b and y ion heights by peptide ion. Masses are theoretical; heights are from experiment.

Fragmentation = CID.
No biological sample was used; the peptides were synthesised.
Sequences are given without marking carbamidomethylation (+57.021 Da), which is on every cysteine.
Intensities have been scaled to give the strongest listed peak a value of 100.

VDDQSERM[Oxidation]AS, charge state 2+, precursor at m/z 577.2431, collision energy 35
177.087 = 2 y2
215.103 = 3 b2
324.122 = 3 y3
330.130 = 3 b3
412.682 = 2 y7²⁺
415.686 = 2 b7²⁺
458.188 = 9 b4
470.195 = 9 y8²⁺
480.223 = 26 y4
489.203 = 30 b8²⁺
524.722 = 100 b9²⁺
527.709 = 6 y9²⁺
545.220 = 27 b5
609.266 = 8 y5
674.263 = 4 b6
696.298 = 21 y6
824.357 = 5 y7
830.364 = 10 b7
939.384 = 14 y8
977.399 = 13 b8
1054.411 = 3 y9

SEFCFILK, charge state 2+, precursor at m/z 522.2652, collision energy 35
217.082 = 36 b2
260.197 = 19 y2
260.678 = 5 y4²⁺
364.150 = 9 b3
373.281 = 8 y3
414.228 = 35 y6²⁺
478.749 = 4 y7²⁺
671.249 = 4 b5
680.380 = 26 y5
784.333 = 14 b6
827.448 = 100 y6
897.417 = 10 b7

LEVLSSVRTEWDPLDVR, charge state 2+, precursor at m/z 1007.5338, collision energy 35
599.351 = 55 y5
714.378 = 2 y6
736.878 = 1 y12²⁺
780.394 = 1 y13²⁺
813.430 = 2 b14²⁺
884.520 = 2 b8
886.471 = 7 y15²⁺
900.457 = 6 y7
950.992 = 3 y16²⁺
985.568 = 25 b9
1114.610 = 5 b10
1130.548 = 2 y9
1300.690 = 2 b11
1415.717 = 100 b12
1740.880 = 37 b15
1839.949 = 3 b16

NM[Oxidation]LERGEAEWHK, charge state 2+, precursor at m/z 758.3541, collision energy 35
284.172 = 9 y2
470.251 = 22 y3
670.331 = 13 y5
685.301 = 61 b11²⁺
717.335 = 100 b6
846.377 = 13 b7
917.415 = 9 b8
1012.496 = 9 y8
1046.457 = 52 b9
1232.536 = 52 b10
1369.595 = 9 b11

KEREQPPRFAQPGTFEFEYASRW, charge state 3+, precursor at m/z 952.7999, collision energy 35
414.246 = 8 b3
511.281 = 12 b8²⁺
519.267 = 4 y4
543.289 = 15 b4
544.246 = 4 y8²⁺
620.333 = 12 b10²⁺
671.347 = 27 b5
682.331 = 46 y5
684.363 = 31 b11²⁺
745.341 = 8 y12²⁺
761.400 = 4 b13²⁺
811.373 = 12 y6
865.453 = 4 b7
885.458 = 100 b15²⁺
918.423 = 12 y15²⁺
958.442 = 23 y7
1023.513 = 15 b17²⁺
1087.484 = 62 y8
1093.526 = 65 y18²⁺
1157.556 = 27 y19²⁺
1169.566 = 15 b19²⁺
1205.085 = 15 b20²⁺
1222.077 = 46 y20²⁺
1234.553 = 15 y9
1239.659 = 15 b10
1248.601 = 8 b21²⁺
1335.600 = 8 y10
1392.622 = 8 y11
1489.675 = 35 y12

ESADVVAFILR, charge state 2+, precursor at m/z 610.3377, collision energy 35
175.119 = 2 y1
288.119 = 24 b3
401.287 = 36 y3
403.146 = 4 b4
502.214 = 20 b5
545.816 = 1 y10²⁺
548.355 = 46 y4
601.283 = 18 b6
619.393 = 90 y5
672.320 = 9 b7
718.461 = 100 y6
817.529 = 12 y7
819.388 = 6 b8
932.472 = 14 b9
1003.594 = 6 y9
1045.556 = 5 b10